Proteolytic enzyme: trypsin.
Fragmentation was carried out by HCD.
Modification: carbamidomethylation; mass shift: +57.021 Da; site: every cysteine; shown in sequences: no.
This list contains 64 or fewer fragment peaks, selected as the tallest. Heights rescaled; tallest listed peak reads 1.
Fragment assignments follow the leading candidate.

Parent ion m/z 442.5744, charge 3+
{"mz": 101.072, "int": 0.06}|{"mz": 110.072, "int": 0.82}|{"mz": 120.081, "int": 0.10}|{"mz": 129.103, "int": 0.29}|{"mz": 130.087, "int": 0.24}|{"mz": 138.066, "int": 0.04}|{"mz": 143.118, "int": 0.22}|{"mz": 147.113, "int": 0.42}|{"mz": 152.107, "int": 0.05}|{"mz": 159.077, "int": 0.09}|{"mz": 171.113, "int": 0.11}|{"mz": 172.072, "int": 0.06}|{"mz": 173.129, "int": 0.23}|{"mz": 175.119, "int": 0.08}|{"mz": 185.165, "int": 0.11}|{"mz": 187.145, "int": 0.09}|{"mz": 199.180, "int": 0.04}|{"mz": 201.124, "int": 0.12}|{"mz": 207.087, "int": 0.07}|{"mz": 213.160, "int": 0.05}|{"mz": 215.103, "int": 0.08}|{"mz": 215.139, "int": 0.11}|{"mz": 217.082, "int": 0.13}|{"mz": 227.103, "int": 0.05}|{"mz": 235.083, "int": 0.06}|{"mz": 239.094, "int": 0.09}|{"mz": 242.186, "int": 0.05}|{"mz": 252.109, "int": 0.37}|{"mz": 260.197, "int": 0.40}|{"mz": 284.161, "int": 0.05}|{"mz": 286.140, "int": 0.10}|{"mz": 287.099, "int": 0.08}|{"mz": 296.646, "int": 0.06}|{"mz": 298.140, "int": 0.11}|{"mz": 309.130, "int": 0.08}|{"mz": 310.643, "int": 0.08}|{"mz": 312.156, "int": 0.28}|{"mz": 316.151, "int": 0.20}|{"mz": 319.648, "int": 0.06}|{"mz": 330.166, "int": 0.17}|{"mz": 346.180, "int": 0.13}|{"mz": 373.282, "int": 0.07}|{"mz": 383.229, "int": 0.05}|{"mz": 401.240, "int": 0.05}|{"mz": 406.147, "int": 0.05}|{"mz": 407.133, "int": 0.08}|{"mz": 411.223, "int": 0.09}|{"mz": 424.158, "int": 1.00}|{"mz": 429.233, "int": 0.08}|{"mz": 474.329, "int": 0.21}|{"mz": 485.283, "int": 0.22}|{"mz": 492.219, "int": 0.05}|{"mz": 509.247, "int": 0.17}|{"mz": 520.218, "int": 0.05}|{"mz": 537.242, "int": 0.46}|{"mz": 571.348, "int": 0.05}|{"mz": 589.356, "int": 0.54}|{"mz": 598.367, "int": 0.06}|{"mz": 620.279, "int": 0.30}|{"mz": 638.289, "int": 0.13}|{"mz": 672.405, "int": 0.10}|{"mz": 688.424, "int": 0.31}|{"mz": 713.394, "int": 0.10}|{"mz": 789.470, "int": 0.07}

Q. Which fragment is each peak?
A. 147.113 = y_1 +K; 260.197 = y_2 +I; 373.282 = y_3 +I; 187.145 = y_3²⁺; 474.329 = y_4 +T; 589.356 = y_5 +D; 688.424 = y_6 +V; 789.470 = y_7 +T; 252.109 = b_2 +HN; 309.130 = b_3 +G; 424.158 = b_4 +D; 537.242 = b_5 +L; 638.289 = b_6 +T; 319.648 = b_6²⁺; 129.103 = y_1-H2O; 130.087 = y_1-NH3; 242.186 = y_2-H2O; 571.348 = y_5-H2O; 235.083 = b_2-NH3; 406.147 = b_4-H2O; 407.133 = b_4-NH3; 520.218 = b_5-NH3; 620.279 = b_6-H2O; 310.643 = b_6-H2O²⁺; 509.247 = a_5; 172.072 = internal-NG; 173.129 = internal-TV-CO; 201.124 = internal-TV; 215.103 = internal-VD; 215.139 = internal-LT; 217.082 = internal-DT; 286.140 = internal-GDL; 287.099 = internal-NGD; 298.140 = internal-TVD-H2O; 312.156 = internal-DLT-H2O; 316.151 = internal-TVD; 330.166 = internal-DLT; 429.233 = internal-DLTV; 110.072 = imm. H

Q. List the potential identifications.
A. HNGDLTVDTIIK, almost certain

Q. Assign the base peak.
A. Ion: b_4. m/z: 424.158. Corresponds to the first 4 residues (HNGD), charge 1+.

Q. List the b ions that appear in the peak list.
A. b2, b3, b4, b5 and b6.

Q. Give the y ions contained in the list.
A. y1, y2, y3, y4, y5, y6 and y7.

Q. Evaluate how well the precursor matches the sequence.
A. The mass error is +2.0 ppm, as the calculated m/z is 442.5735.